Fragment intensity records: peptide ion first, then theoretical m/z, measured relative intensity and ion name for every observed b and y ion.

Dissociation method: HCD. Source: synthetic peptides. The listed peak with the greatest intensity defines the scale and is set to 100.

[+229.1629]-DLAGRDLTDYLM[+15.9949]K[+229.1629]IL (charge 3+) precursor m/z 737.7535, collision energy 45
345.197, 38.99% b1
371.724, 11.00% b5^2
429.238, 31.01% b6^2
458.281, 23.00% b2
485.780, 3.00% b7^2
529.318, 30.00% b3
536.303, 7.00% b8^2
586.340, 16.00% b4
593.817, 100.00% b9^2
602.444, 13.00% y3
675.349, 16.00% b10^2
731.891, 7.00% b11^2
857.468, 5.00% b6
1186.627, 18.99% b9
1349.690, 4.00% b10

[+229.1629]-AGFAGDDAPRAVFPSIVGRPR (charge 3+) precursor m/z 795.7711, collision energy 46
120.081, 91.99% immonium F
175.119, 75.98% y1
272.172, 89.01% y2
301.207, 71.00% b1
358.229, 60.99% b2
428.273, 9.00% y3
441.269, 8.00% y8^2
485.294, 4.00% y4
505.297, 73.00% b3
576.334, 38.99% b4
584.363, 6.00% y5
594.304, 7.00% b10^2
599.856, 4.00% y11^2
629.823, 5.00% b11^2
633.356, 16.00% b5
679.357, 5.00% b12^2
726.433, 9.00% y13^2
748.383, 50.00% b6
752.891, 7.00% b13^2
761.952, 9.00% y14^2
844.933, 6.00% b15^2
863.410, 100.00% b7
881.532, 14.00% y8
934.447, 33.01% b8
1028.600, 7.00% y9

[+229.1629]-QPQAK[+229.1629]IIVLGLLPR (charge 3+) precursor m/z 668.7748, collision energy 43
175.119, 21.00% y1
272.172, 25.00% y2
358.229, 100.00% b1
384.261, 6.00% y7^2
385.256, 6.00% y3
440.803, 3.00% y8^2
455.282, 3.00% b2
506.321, 33.01% b5^2
555.361, 18.99% y5
562.863, 35.01% b6^2
583.340, 6.00% b3
619.405, 35.01% b7^2
668.445, 29.00% y6
668.939, 27.00% b8^2
675.974, 5.00% y10^2
711.492, 14.00% y11^2
725.482, 13.00% b9^2
753.992, 32.01% b10^2
767.514, 26.00% y7
775.521, 5.00% y12^2
810.534, 5.00% b11^2
824.048, 60.99% y13^2
880.598, 23.00% y8
915.603, 4.00% b13^2
993.682, 12.00% y9
1350.940, 2.00% y10
1421.977, 2.00% y11

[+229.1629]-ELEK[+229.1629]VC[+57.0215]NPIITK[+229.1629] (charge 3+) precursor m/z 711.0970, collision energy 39
359.213, 26.00% b1
376.276, 43.99% y1
400.776, 2.00% y5^2
472.297, 11.00% b2
477.323, 60.01% y2
479.802, 34.01% b4^2
529.337, 24.00% b5^2
590.407, 60.99% y3
601.339, 18.01% b3
609.352, 33.01% b6^2
666.373, 100.00% b7^2
703.492, 11.00% y4
714.900, 29.00% b8^2
765.976, 7.00% y9^2
771.442, 28.00% b9^2
800.544, 52.00% y5
827.984, 9.00% b10^2
830.497, 6.00% y10^2
878.508, 3.00% b11^2
887.039, 11.00% y11^2
914.587, 7.00% y6
958.597, 6.00% b4
1057.666, 4.00% b5
1074.618, 8.00% y7
1173.686, 4.00% y8
1331.739, 3.00% b7